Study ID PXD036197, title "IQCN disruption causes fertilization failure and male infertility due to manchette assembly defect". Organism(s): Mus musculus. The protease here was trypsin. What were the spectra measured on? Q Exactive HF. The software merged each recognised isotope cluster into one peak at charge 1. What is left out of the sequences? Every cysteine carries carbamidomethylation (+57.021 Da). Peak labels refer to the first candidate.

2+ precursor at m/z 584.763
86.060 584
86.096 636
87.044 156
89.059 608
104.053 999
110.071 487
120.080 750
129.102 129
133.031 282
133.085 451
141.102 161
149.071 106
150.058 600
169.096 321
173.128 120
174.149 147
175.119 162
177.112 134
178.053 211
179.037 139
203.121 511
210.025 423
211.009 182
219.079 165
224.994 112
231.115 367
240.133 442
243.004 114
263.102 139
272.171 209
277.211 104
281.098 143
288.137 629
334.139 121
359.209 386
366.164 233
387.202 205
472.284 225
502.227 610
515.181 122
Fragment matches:
- 150.058: y1+ +M
- 281.098: y2+ +M
- 231.115: b2+ +MV
- 288.137: b3+ +G
- 387.202: b4+ +V
- 203.121: a2+
- 359.209: a4+
- 240.133: int PAA
- 334.139: int AFD
- 502.227: int PAAFD
- 104.053: imm. M
- 120.080: imm. F
Best match: MVGVPAAFDMM [confident, 99%]
Modifications: none
Elemental formula: C51H81N11O14S3
Calculated mass: 1167.5127 Da
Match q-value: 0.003
Protein match: Trifunctional enzyme subunit alpha, mitochondrial (Hadha, Q8BMS1)
Position in protein: 191-201
Species: Mus musculus
Neutral mass: 1167.511 Da
Specificity: one end was not made by the enzyme
Order not fixed by the main ion series: M1-V2, P5-D9